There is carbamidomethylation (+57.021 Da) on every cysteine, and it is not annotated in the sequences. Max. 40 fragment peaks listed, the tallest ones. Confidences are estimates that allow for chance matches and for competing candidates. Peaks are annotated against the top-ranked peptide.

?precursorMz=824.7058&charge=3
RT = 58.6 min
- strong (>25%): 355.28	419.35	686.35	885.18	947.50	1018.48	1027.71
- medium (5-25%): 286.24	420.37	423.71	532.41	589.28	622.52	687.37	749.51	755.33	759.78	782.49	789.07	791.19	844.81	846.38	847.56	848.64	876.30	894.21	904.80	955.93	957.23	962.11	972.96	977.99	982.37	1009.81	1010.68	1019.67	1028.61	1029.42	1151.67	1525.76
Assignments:
y3 +PM[+15.9949]R 419.35
y4 +I 532.41
y5 +G 589.28
y6 +P 686.35
y7 +C 846.38
y7++ 423.71
y8 +T 947.50
y9 +A 1018.48
y14++ 782.49
b6 749.51
b9 +CEL 1151.67
b13 1525.76
b15++ +TC 894.21
b18++ +PGI 1027.71
b17-H2O++ 962.11
b15-H2O++ or b15-NH3++ 885.18
y3 isotope 420.37
y6 isotope 687.37
y7 isotope 847.56
y9 isotope 1019.67
Match: VKDCVFCELTDSATCPGIPM[+15.9949]R 0.95
Mods: oxidation on M20 | Chemical formula: C102H166N28O35S4 | Calculated monoisotopic mass: 2471.0953 Da | Share of listed intensity explained: 70% | Residues the ladder does not order: V1-F6, E8-L9, T10-S12, P19-R21

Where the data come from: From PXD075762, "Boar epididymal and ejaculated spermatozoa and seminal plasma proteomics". Sample species: Sus scrofa domesticus. SDS protein extraction, SDS-PAGE (4-20%) cut into 20 bands, in-gel digestion, C18 zip-tip cleanup; nanoLC (PepMap C18 50 cm, 90 min gradient) on LTQ Orbitrap Velos, positive DDA top-20 CID. Sample conditions: strain: Pietrain; material: epididymal spermatozoa; health: mature fertile; fraction: gel band 18; extract: SDS extraction, SDS-PAGE in-gel tryptic digest. Protein digestion was performed with trypsin. Spectra were acquired by CID fragmentation; the instrument was LTQ Orbitrap Velos. Fragment masses are of low resolution, good to about 0.5 m/z.